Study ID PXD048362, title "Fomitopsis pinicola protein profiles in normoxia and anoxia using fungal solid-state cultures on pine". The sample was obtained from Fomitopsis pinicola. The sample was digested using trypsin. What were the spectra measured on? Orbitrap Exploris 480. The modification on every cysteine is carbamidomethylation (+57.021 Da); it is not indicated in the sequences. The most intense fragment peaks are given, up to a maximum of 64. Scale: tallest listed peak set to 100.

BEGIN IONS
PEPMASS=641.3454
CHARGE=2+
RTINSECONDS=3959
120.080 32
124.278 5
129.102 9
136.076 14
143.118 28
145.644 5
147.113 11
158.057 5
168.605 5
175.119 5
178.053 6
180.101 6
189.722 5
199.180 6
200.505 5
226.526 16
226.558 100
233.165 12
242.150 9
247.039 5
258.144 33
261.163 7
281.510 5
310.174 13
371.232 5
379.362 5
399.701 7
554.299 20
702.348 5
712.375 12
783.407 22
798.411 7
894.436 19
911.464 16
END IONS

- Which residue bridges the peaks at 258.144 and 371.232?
  A residue mass of 113.084, that of leucine or isoleucine (L/I), matches the observed gap of 113.088.

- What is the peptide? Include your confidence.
  SGLLQAASPFYK
P(correct): 0.99

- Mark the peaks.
  147.113 (y1) | 310.174 (y2) | 554.299 (y4) | 712.375 (y6) | 783.407 (y7) | 911.464 (y8) | 258.144 (b3) | 371.232 (b4) | 129.102 (y1-H2O) | 894.436 (y8-NH3) | 242.150 (int(LQ)) | 120.080 (immonium F) | 136.076 (immonium Y)

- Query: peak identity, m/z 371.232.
  The signal at m/z 371.232 is annotated b4: the first 4 residues (SGLL), charge 1+.

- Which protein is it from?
  WW domain-containing protein (DAEQUDRAFT_763356, A0A165SE44, Daedalea quercina), residues 503 to 514; it is shared, with other genes numbering 1.

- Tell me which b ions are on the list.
  b3 and b4.